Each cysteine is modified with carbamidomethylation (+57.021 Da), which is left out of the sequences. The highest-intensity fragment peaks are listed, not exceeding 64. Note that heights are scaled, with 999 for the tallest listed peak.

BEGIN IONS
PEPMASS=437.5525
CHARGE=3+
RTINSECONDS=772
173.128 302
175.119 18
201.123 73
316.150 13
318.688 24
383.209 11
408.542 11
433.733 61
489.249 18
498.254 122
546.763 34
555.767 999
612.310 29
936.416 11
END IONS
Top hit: SLDETEAPRHR
Match confidence: 99%
PTMs: none | Formula: C53H87N19O20 | Monoisotopic mass: 1309.6375 Da | Intensity explained: 99% | Stretches of unproven order: A7-H10
Assignments: 173.128 a2 | 175.119 y1 | 201.123 b2 | 316.150 b3 | 318.688 y5^2+ | 383.209 y6^2+ | 408.542 y10^3+ | 433.733 y7^2+ | 489.249 y8-H2O^2+ | 498.254 y8^2+ | 546.763 y9-H2O^2+ | 555.767 y9^2+ | 612.310 y10^2+

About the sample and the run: Tandem mass spectra were obtained by HCD. Material: synthetic peptides.